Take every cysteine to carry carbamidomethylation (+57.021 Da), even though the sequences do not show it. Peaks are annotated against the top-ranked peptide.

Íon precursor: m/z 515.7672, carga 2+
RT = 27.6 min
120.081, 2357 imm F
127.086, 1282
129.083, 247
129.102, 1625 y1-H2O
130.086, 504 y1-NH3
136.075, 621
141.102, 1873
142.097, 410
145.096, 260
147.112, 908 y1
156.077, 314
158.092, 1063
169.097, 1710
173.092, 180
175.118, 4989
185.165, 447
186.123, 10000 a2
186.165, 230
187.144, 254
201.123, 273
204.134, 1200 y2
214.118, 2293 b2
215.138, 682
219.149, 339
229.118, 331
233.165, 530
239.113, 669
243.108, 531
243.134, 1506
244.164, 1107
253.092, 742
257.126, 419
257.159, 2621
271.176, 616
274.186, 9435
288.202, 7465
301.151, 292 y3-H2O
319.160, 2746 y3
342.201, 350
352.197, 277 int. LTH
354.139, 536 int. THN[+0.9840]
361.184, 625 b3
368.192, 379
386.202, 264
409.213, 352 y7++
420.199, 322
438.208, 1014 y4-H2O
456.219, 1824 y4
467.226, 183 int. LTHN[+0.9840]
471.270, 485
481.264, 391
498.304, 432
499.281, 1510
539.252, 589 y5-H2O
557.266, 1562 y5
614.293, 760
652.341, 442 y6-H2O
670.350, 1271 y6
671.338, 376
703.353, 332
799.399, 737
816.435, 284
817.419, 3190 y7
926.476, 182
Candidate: NVFLTHN[+0.9840]GK
Probability: 99%
Mods: deamidation on N7
Elemental formula: C46H71N13O14
Monoisotopic mass: 1029.5243 Da
Mass error: -4.4 ppm
Intensity explained: 41%
Bonds covered: 7 of 8
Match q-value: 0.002
Source protein: Serine/threonine-protein kinase Nek3 (Nek3, Q9R0A5)
Protein's organism: Mus musculus
Measured neutral mass: 1029.520 Da

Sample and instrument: Sample: Mus musculus. Recorded for this sample: material: male germ cells; fraction: fraction 2. The protein sample was treated with trypsin for digestion. Setup: Q Exactive HF, HCD.